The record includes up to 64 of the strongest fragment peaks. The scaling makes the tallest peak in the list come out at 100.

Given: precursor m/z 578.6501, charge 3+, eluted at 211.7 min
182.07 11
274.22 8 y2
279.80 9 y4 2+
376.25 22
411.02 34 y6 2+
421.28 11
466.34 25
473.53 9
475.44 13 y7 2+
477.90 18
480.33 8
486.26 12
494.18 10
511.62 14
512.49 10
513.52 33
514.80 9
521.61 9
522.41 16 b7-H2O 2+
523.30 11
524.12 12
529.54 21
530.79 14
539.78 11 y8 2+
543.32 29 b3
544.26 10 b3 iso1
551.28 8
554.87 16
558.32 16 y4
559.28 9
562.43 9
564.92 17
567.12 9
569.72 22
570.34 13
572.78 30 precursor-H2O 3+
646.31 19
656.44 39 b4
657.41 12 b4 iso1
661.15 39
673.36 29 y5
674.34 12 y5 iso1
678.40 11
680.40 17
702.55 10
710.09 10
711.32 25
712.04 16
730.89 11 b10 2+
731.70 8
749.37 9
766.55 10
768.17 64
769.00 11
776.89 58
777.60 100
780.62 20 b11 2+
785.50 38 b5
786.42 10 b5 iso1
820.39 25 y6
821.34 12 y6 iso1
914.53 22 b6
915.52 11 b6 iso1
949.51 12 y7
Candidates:
#1 [+229.1629]-LSLLEEFDFHVR 0.99
PTMs: a TMT 6/10/11-plex tag on the N-terminus
Chemical formula: C78[13C]4H125N18[15N]O22
Monoisotopic mass: 1732.9351 Da
Mass error: -3.8 ppm
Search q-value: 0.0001
Source protein: General vesicular transport factor p115 (Uso1, P41542)
Protein positions: 128-139
Taxon: Rattus norvegicus
Neutral mass: 1732.928 Da
Specificity: one end was not made by the enzyme
Order not fixed by the main ion series: L1-L3, F9-H10

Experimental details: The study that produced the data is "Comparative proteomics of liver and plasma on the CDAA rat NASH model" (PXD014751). The sample originates from Rattus norvegicus. Enzymatic digestion was performed using trypsin. Setup: Orbitrap Fusion Lumos, CID. Fragment tolerance: 0.5 m/z.